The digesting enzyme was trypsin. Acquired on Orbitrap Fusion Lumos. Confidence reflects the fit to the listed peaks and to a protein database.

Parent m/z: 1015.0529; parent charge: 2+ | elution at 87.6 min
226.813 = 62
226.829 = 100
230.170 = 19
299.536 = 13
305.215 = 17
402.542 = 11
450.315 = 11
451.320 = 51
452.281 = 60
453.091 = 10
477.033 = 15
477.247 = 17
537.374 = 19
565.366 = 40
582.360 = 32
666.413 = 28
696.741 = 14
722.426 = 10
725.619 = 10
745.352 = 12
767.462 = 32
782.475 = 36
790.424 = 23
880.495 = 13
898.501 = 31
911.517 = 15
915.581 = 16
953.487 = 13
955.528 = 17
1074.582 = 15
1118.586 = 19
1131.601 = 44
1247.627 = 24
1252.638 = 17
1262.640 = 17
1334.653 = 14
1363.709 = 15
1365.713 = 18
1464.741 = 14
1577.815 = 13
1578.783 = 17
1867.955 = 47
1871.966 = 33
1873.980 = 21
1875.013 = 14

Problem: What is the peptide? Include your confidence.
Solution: [TMTpro]-FLTTMGYESLMK[TMTpro]
Certainty: 99%
Competing matches: none in contention

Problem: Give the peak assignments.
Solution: 305.22 intact tag; 451.32 y1; 452.28 b1; 537.37 a2; 565.37 b2; 582.36 y2; 666.41 b3; 767.46 b4; 782.48 y4; 880.50 b5-H2O; 898.50 b5; 911.52 y5; 955.53 b6; 1074.58 y6; 1118.59 b7; 1131.60 y7; 1247.63 b8; 1262.64 y8; 1334.65 b9; 1464.74 y10; 1577.82 y11; 1578.78 b11